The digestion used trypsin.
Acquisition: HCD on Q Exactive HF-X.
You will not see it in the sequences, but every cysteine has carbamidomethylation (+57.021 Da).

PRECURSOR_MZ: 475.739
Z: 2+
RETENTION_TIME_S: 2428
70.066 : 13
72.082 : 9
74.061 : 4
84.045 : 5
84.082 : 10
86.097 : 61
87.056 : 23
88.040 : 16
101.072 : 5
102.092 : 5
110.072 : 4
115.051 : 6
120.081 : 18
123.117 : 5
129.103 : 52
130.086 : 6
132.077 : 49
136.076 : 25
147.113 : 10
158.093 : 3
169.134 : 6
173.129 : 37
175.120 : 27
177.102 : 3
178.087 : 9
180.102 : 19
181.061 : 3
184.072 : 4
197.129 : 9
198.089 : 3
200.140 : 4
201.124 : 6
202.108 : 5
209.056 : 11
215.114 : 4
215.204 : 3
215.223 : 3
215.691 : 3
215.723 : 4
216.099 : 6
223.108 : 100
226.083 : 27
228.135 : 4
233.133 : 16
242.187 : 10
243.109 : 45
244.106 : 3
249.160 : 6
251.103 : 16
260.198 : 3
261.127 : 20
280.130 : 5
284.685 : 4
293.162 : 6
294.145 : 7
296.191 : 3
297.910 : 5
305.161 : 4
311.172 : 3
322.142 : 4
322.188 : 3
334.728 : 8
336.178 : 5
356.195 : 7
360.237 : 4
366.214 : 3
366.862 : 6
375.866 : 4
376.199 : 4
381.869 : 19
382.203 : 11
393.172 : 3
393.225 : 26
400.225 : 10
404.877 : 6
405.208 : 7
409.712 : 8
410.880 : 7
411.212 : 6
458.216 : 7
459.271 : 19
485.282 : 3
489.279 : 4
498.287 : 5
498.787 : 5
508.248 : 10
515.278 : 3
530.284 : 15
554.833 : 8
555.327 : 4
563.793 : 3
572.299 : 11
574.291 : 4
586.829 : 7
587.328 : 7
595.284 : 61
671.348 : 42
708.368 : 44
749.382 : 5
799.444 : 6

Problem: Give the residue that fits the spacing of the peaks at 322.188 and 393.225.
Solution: The match is alanine (A): gap 71.037, residue mass 71.037.

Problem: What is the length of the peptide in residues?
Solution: The peptide has 8 residues.

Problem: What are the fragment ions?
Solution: y1 175.120, y2 322.188, y3 393.225, y4 508.248, y5 595.284, y6 708.368, b2 243.109, b3 356.195, y1-17 158.093, y2-17 305.161, y3-17 376.199, y7-18^2+ 409.712, b2-17 226.083, a1 87.056, a2 215.114, immonium Q-17 84.045, immonium L/I 86.097, immonium D 88.040, immonium Q 101.072, immonium F 120.081

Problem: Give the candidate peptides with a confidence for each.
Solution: NQISDAFR, 0.99

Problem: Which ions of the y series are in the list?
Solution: y1, y2, y3, y4, y5 and y6.

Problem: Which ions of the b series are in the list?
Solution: b2 and b3.

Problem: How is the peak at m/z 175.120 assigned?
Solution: m/z 175.120 is y1: the last residue (R), charge 1+.

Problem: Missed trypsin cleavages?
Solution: No missed sites.